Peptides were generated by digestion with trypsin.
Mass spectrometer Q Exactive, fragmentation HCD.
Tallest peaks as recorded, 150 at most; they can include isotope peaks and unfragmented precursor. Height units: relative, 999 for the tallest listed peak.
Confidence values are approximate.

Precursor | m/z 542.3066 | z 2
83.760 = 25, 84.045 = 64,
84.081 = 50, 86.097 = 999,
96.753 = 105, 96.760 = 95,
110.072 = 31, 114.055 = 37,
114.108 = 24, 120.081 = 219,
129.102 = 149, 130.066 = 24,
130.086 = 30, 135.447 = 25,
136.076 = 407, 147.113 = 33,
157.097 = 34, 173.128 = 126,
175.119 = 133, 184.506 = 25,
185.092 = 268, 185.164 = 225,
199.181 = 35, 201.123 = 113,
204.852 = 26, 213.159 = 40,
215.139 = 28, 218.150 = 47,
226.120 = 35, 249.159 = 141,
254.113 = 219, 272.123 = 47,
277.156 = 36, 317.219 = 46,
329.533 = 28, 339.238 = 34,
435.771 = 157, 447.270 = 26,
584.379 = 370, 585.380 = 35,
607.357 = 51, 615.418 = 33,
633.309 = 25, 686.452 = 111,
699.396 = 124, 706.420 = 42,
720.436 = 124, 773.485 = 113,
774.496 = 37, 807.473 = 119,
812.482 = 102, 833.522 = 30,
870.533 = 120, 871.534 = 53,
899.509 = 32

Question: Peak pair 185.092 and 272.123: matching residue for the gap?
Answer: Gap 87.031: serine (S), residue mass 87.032.

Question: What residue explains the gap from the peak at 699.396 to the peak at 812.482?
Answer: The gap is 113.086, which matches leucine or isoleucine (L/I), residue mass 113.084.

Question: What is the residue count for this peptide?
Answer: 11 residues.

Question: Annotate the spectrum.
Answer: 147.11: y1 +K; 218.15: y2 +A; 317.22: y3 +V; 584.38: y6 +PLG; 699.40: y7 +D; 812.48: y8 +I; 899.51: y9 +S; 114.06: b1 +(+42.01)-A; 185.09: b2 +A; 272.12: b3 +S; 129.10: y1-H2O; 130.09: y1-NH3; 201.12: y2-NH3; 254.11: b3-H2O; 157.10: a2; 84.08: imm(K-NH3); 86.10: imm(L/I); 585.38: y6 13C

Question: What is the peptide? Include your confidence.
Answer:
1) (+42.01)-AASIDPLGVAK: confident

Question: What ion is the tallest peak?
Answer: At m/z 86.097 the ion is imm(L/I), which denotes the immonium ion of leucine or isoleucine.

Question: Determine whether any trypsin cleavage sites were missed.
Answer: No.

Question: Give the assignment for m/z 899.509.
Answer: The peak at m/z 899.509 is assigned to y9, which represents the last 9 residues (SIDPLGVAK), charge 1+.

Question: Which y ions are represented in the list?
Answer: y1, y2, y3, y6, y7, y8 and y9.